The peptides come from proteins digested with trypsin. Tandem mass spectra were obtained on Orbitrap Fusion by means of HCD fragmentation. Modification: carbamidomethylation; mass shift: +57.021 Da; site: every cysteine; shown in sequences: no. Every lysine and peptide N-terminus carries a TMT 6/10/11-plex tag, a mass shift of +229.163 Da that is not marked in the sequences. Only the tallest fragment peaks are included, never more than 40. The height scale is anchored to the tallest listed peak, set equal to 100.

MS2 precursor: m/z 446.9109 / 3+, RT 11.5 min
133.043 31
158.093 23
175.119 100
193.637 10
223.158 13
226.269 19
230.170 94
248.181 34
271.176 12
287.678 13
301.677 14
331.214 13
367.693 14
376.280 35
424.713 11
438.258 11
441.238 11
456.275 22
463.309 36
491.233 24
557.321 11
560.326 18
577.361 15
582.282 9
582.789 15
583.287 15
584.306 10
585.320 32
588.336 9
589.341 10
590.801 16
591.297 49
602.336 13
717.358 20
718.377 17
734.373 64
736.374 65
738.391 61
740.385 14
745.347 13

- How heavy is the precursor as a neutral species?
  1337.711 Da, where the mass equals 3 times (m/z − 1.00728).

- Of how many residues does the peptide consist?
  Length: 7 residues.

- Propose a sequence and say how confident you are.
  1. RSECNSK (confident)

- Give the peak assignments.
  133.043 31 Imm-C(cam)
158.093 23 none
175.119 100 none
193.637 10 b1^2
223.158 13 none
226.269 19 none
230.170 94 intact tag
248.181 34 none
271.176 12 none
287.678 13 none
301.677 14 b3^2
331.214 13 none
367.693 14 none
376.280 35 y1
424.713 11 y5-18^2
438.258 11 none
441.238 11 precursor-17^3
456.275 22 b2-17
463.309 36 y2
491.233 24 none
557.321 11 none
560.326 18 y3-17
577.361 15 y3
582.282 9 none
582.789 15 none
583.287 15 none
584.306 10 none
585.320 32 b3-17
588.336 9 none
589.341 10 none
590.801 16 none
591.297 49 none
602.336 13 b3
717.358 20 none
718.377 17 none
734.373 64 none
736.374 65 none
738.391 61 none
740.385 14 none
745.347 13 b4-17